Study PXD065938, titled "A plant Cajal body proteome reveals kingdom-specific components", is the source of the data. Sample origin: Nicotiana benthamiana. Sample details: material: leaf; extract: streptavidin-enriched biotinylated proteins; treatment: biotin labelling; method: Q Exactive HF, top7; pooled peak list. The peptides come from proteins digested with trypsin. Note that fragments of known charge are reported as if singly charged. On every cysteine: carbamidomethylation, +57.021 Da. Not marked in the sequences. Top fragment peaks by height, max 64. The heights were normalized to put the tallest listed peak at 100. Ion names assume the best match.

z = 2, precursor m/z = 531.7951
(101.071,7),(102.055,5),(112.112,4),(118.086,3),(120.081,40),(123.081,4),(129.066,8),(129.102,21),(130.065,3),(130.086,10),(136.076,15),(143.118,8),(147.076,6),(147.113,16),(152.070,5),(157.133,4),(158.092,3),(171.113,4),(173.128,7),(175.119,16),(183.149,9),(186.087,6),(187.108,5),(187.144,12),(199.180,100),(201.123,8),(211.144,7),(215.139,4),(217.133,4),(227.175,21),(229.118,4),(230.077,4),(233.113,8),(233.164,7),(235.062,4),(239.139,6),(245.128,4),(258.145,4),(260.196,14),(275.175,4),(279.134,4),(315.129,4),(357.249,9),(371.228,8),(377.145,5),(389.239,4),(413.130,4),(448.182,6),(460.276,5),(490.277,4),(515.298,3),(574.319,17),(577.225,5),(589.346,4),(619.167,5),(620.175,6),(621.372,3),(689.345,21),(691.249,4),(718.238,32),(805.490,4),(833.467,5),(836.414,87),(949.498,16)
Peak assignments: y_1+ = 147.113, y_2+ = 260.196, y_3+ = 389.239, y_4+ = 460.276, y_5+ = 574.319, y_6+ = 689.345, y_7+ = 836.414, y_8+ = 949.498, b_2+ = 227.175, y_1-H2O+ = 129.102, y_1-NH3+ = 130.086, y_3-H2O+ = 371.228, a_2+ = 199.180, int(NA-CO) = 158.092, int(NA) = 186.087, int(DN) = 230.077, int(NAE) = 315.129, int(FDN) = 377.145, int(FDNA) = 448.182, immonium E = 102.055, immonium F = 120.081
Best hit: LLFDNAELK - 99%
Molecular formula: C49H79N11O15
Mass error: -0.1 ppm
Bond coverage: 8 of 8
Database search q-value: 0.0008
Order not shown by the fragments: none